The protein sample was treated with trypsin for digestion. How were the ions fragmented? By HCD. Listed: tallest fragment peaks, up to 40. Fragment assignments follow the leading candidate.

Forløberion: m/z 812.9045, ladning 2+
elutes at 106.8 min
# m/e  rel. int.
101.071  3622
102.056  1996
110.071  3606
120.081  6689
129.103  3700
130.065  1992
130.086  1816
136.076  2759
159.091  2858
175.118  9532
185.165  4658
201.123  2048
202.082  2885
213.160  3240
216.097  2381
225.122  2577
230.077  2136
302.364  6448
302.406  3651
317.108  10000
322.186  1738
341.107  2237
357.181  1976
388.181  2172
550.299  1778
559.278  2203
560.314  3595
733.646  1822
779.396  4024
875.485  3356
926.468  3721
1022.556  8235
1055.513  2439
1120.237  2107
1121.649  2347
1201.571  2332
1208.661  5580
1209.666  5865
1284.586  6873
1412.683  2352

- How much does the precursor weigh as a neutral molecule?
  First m/z − 1.00728, then × 2: 1623.794 Da.

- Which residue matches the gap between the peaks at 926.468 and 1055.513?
  The gap amounts to 129.045; the matching residue is glutamate (E) at residue mass 129.043.

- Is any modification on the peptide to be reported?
  No, none to report.

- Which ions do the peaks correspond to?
  101.071 [imm. Q]; 102.056 [imm. E]; 120.081 [imm. F]; 175.118 [y1]; 185.165 [a2]; 213.160 [b2]; 322.186 [y2]; 357.181 [int(QDL)]; 550.299 [y4]; 779.396 [y6]; 926.468 [y7]; 1055.513 [y8]; 1284.586 [y10]

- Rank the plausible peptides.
  VLQNDEFTQDLFR
Conf.: 99%
Alternative assignments: none close